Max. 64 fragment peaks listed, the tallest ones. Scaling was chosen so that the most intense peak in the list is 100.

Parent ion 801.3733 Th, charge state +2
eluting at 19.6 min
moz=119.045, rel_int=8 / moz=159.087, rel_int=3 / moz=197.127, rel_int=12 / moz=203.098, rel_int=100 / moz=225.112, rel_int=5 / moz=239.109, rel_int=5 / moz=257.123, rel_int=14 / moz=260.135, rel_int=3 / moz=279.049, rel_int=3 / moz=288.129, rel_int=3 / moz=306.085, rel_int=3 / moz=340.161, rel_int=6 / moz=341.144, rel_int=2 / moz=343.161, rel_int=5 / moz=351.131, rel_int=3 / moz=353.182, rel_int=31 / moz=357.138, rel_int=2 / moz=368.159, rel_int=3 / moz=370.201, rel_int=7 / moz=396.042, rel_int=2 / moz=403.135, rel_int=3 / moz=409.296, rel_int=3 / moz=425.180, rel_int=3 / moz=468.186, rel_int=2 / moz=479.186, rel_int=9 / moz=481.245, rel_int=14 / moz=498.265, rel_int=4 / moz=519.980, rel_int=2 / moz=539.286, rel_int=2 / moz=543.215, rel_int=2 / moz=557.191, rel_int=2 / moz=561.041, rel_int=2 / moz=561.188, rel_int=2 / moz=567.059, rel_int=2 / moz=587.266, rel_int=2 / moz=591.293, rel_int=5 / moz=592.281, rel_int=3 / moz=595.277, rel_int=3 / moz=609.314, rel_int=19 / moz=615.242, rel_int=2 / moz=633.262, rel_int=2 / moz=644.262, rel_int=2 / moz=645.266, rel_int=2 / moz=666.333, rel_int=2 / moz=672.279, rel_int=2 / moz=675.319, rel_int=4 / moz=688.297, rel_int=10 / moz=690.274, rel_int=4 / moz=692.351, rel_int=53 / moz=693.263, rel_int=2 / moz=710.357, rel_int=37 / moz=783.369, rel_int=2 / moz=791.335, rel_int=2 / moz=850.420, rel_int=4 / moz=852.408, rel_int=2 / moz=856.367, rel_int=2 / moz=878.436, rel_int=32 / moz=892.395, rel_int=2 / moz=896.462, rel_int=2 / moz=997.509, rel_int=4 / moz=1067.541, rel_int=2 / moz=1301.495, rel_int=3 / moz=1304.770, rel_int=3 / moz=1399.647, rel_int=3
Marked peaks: a2 = 197.127, y2 = 203.098, int. EGT = 288.129, y4-18 = 343.161, b3 = 353.182, b4 = 481.245, b5-18 = 591.293, b5-17 = 592.281, b5 = 609.314, y7-18 = 688.297, b6-18 = 692.351, b6 = 710.357, b7-18 = 878.436, y8 = 892.395, b7 = 896.462, b8 = 997.509, b12 = 1399.647
Candidate: (-17.03)-QIQQQTWTDEGTPS
ID confidence: 90%
Mods: cyclisation to pyroglutamate on the N-terminus | Intensity explained: 69% | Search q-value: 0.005 | Protein match: Leucyl-cystinyl aminopeptidase (LNPEP, Q9UIQ6) | Protein positions: 802-815 | Protein's organism: Homo sapiens | Observed mass: 1600.732 Da | Residues the ladder does not order: Q1-Q3, D9-T12, P13-S14

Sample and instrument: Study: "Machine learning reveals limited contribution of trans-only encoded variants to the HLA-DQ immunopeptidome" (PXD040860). Taxon: Homo sapiens. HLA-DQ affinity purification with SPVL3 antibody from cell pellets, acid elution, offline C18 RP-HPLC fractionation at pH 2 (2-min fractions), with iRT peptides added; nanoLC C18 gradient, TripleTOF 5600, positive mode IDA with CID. Conditions of this sample: run type: fraction series; strain: IHW09061; material: HLA-homozygous B lymphoblastoid cells; medium: RPMI with 15% fetal bovine serum and sodium pyruvate; extract: HLA-DQ-bound peptides (SPVL3 antibody affinity eluate); fraction: RP-HPLC fraction 18. Enzyme field: none; sample not digested. Measured on TripleTOF 5600.